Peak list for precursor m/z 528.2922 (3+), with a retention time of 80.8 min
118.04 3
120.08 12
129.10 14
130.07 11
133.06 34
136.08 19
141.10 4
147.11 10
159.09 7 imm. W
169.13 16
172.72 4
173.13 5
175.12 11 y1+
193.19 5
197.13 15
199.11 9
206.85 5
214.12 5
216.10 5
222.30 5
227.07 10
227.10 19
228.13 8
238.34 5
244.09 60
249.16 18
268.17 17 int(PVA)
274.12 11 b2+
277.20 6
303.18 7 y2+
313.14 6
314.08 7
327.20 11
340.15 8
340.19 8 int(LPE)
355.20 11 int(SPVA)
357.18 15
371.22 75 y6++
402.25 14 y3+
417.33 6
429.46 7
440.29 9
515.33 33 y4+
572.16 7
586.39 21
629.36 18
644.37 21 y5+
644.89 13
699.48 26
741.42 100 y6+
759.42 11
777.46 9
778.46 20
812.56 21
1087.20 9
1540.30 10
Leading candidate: WSPVASTLPELVQR (confidence 0.99)
Mods: none | Formula: C72H115N19O21 | Calculated mass: 1581.8515 Da | Matched intensity: 37% | Backbone bonds with an ion: 7 of 13 | Organism: Mus musculus | Precursor neutral mass: 1581.855 Da | Order taken from the database: W1-S2, P3-L8
Apparently also in the isolation window: DQLIVNLLK, charge 2, m/z 528.33; its peaks: 147.11 y1+ | 244.09 b2+ | 357.18 b3+ | 586.39 y5+ | 699.48 y6+ | 812.56 y7+

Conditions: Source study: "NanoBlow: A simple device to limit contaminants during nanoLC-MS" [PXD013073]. Sample origin: Mus musculus. Enzymatic digestion was performed using trypsin. Run on Q Exactive, fragmented with HCD.